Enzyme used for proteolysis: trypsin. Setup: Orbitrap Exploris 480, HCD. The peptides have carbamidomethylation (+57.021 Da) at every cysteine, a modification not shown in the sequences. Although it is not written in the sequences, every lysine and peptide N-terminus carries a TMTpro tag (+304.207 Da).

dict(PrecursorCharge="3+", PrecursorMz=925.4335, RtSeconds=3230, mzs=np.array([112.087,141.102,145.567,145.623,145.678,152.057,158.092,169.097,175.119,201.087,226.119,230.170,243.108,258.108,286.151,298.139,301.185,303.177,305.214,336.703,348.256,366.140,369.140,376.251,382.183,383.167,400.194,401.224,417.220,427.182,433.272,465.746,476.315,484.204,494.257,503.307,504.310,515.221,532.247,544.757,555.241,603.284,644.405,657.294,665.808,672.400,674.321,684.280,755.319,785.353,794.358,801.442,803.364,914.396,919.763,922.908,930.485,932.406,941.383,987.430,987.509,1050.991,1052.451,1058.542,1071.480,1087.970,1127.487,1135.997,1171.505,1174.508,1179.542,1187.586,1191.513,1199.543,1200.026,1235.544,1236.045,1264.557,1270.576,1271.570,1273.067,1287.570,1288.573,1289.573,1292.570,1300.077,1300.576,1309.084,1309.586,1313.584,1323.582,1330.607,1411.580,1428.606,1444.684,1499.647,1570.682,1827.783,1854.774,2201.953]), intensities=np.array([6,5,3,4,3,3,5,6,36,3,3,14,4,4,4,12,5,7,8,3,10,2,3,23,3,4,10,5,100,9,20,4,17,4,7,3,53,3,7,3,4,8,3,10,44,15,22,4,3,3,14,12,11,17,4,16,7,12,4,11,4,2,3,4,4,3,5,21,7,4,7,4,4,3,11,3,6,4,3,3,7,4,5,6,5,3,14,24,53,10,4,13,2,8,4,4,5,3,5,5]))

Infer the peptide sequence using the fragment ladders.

Precursor neutral mass is 2773.279 Da (m/z 925.4335, charge state 3+).

y series, C-terminal end first, starting from the mass of water plus a proton (19.018):
y1 175.119: +156.101 = R
y2 303.177: +128.058 = Q
y3 417.220: +114.043 = N
y4 532.247: +115.027 = D
y5 603.284: +71.037 = A
y6 674.321: +71.037 = A
y7 803.364: +129.043 = E
y8 932.406: +129.042 = E
y ion 1330.607: +398.201 = residues left unassigned
Taking the last y ion from MH+ leaves 1443.68 = residues left unassigned

For the b series, read from the N-terminus and start from a proton (1.007):
b1 376.251: +375.244 = A with the terminal +304.21
b2 433.272: +57.021 = G
b3 504.310: +71.038 = A
b5 672.400: +168.090 = a gap that may be A + P (this step gives no order)
b6 801.442: +129.042 = E
b7 930.485: +129.043 = E
b8 987.509: +57.024 = G
b9 1058.542: +71.033 = A
b10 1187.586: +129.044 = E
b ion 1444.684: +257.098 = a gap that may be A + W, or C(+57.02) + P, or E + Q (this step gives no order)

The steps fix AGA(168.090 Da)EEGAE(257.098 Da)(398.201 Da)EEAADNQR, where a mass stands for residues that they leave open.

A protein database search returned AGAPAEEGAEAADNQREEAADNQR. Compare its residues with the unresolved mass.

PA accounts for the 168.090 gap (calc. 168.090).
AAD accounts for the 257.098 gap (calc. 257.101).
NQR accounts for the 398.201 gap (calc. 398.203).
Its calculated mass is 2773.282 Da, and the precursor gives 2773.279.

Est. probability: 99%
Ions assigned:
mz,ion
112.09,immonium R-NH3
141.10,int AP-CO
158.09,y1-NH3
169.10,int AP
175.12,y1
201.09,int AE
226.12,int GAP
243.11,int NQ
258.11,int EGA
286.15,y2-NH3
298.14,int PAE
303.18,y2
305.21,cleaved tag
348.26,a1
376.25,b1
400.19,y3-NH3
417.22,y3
427.18,int PAEE
433.27,b2
476.32,a3
484.20,int PAEEG
504.31,b3
515.22,y4-NH3
532.25,y4
544.76,y9²⁺
555.24,int PAEEGA
603.28,y5
644.41,a5
657.29,y6-NH3
665.81,y11²⁺
672.40,b5
674.32,y6
785.35,y7-H2O
794.36,y14²⁺
801.44,b6
803.36,y7
914.40,y8-H2O
919.76,p-NH3³⁺
922.91,y17²⁺
930.49,b7
932.41,y8
987.43,y18²⁺
987.51,b8
1050.99,b18²⁺
1058.54,b9
1071.48,y9-NH3
1127.49,y21-NH3²⁺
1136.00,y21²⁺
1171.51,y22²⁺
1179.54,b21²⁺
1187.59,b10
1191.51,y23-NH3²⁺
1199.54,y10-NH3
1200.03,y23²⁺
1313.58,y11-NH3
1330.61,y11
1428.61,y12-NH3
1444.68,b13
1499.65,y13-NH3
1570.68,y14-NH3
1827.78,y17-NH3